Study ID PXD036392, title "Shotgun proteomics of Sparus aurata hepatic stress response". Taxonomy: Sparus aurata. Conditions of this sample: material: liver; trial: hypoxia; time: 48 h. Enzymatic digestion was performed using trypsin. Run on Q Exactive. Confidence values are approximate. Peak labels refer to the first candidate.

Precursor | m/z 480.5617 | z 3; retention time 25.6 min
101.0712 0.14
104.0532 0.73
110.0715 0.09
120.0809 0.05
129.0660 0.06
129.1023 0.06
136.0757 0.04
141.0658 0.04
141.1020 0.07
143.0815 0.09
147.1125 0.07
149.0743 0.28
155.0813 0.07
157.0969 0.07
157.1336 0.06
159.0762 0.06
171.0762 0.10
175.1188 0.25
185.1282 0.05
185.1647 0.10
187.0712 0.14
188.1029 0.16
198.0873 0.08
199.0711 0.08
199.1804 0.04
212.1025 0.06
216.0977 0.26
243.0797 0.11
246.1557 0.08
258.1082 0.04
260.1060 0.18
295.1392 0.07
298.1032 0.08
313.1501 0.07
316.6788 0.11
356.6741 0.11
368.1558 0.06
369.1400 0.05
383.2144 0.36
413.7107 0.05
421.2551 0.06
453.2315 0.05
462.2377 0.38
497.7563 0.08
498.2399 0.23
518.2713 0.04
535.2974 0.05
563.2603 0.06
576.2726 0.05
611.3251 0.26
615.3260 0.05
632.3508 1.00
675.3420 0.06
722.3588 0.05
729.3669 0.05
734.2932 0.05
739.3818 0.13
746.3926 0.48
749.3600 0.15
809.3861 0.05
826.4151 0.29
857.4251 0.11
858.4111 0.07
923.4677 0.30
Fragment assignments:
- y1, 175.1188
- y2, 246.1557
- y3, 383.2144
- y4, 498.2399
- y5, 611.3251
- y6, 739.3818
- y7, 826.4151
- y7(2+), 413.7107
- y8, 923.4677
- y8(2+), 462.2377
- y9(2+), 497.7563
- b2, 260.1060
- y6-NH3, 722.3588
- y7-NH3, 809.3861
- y8-H2O(2+), 453.2315
- b2-NH3, 243.0797
- int. AD-CO, 159.0762
- int. AD, 187.0712
- int. SQ-CO, 188.1029
- int. SQ-H2O, 198.0873
- int. SQ, 216.0977
- int. ADA, 258.1082
- int. PSQ-H2O, 295.1392
- int. PSQ, 313.1501
- imm Q, 101.0712
- imm M, 104.0532
- imm H, 110.0715
ID: MQADAPSQLDHAR 99%
Mods: none | Theoretical neutral mass: 1438.6623 Da | Precursor error: +0.7 ppm | Share of listed intensity explained: 53% | Bond coverage: 10 of 12 | Neutral mass: 1438.663 Da | Specificity: one end was not made by the enzyme